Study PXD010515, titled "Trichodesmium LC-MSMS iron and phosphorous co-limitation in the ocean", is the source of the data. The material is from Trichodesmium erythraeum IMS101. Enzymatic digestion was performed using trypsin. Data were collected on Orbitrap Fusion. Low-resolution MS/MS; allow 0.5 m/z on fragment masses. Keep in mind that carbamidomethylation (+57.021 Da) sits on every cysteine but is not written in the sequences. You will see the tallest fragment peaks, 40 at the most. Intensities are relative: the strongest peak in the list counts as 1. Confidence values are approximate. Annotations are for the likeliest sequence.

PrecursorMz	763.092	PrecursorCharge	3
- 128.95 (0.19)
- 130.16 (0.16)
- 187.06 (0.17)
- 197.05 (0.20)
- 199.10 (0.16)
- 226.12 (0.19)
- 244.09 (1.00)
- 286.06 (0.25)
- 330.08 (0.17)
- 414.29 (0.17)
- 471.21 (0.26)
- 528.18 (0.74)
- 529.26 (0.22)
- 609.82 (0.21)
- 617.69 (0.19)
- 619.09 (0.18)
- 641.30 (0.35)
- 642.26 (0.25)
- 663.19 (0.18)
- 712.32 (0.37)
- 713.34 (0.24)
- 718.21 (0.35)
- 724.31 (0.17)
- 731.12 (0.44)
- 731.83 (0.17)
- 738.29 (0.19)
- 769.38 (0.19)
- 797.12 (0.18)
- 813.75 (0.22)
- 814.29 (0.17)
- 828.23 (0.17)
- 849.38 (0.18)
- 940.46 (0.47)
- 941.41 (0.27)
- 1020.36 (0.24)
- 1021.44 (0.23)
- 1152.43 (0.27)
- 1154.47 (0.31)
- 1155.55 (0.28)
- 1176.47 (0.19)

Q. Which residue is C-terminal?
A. Lysine, symbol K.

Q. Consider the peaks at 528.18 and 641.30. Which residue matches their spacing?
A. The interval measures 113.12 and matches leucine or isoleucine (L/I), residue mass 113.08.

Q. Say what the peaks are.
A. 244.09: y(2); 414.29: y(4); 471.21: y(5); 528.18: y(6); 641.30: y(7); 712.32: y(8); 940.46: y(10); 1154.47: y(12); 718.21: b(6); 1020.36: b(10); 617.69: b(12)^2; 731.83: b(14)^2; 128.95: y(1)-H2O; 226.12: y(2)-H2O; 529.26: y(6) iso1; 941.41: y(10) iso1; 1155.55: y(12) iso1

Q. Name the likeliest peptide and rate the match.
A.
  M[Oxidation]KVETISSGALTLDLALGGGLPK - firm, 99%

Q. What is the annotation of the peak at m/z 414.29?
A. The ion observed at m/z 414.29 is y(4). It represents the last 4 residues (GLPK), charge 1+.

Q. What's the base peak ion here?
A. You are looking at y(2) at m/z 244.09, which corresponds to the last 2 residues (PK), charge 1+.